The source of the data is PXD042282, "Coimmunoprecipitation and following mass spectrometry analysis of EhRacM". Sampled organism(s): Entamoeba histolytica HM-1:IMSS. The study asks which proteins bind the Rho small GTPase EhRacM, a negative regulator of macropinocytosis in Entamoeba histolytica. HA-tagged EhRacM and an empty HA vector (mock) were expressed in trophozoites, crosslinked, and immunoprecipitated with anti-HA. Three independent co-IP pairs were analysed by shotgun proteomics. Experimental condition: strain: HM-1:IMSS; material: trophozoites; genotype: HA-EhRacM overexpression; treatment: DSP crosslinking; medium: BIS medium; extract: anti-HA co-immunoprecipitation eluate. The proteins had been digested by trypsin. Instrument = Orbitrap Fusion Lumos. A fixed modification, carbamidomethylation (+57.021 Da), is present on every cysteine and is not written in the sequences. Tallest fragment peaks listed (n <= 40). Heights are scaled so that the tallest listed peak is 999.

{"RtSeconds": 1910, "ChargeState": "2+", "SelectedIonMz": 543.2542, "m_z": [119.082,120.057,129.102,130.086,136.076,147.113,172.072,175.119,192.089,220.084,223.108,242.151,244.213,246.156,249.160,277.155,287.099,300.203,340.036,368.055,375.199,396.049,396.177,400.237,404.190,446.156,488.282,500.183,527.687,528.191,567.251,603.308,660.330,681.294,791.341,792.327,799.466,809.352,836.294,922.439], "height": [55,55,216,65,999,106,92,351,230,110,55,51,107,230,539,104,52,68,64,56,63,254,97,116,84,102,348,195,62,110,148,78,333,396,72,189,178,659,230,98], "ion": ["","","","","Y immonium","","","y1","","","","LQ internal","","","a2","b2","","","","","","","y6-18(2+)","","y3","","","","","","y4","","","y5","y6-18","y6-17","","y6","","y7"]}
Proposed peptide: YLQNYNDR
Confidence: 0.99
Alternative assignments: nothing close
Elemental formula: C47H68N14O16
Calculated mass: 1084.4938 Da
Precursor error: +0.1 ppm
Bonds covered: 6 of 7
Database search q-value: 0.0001
Organism: Entamoeba histolytica
Observed mass: 1084.494 Da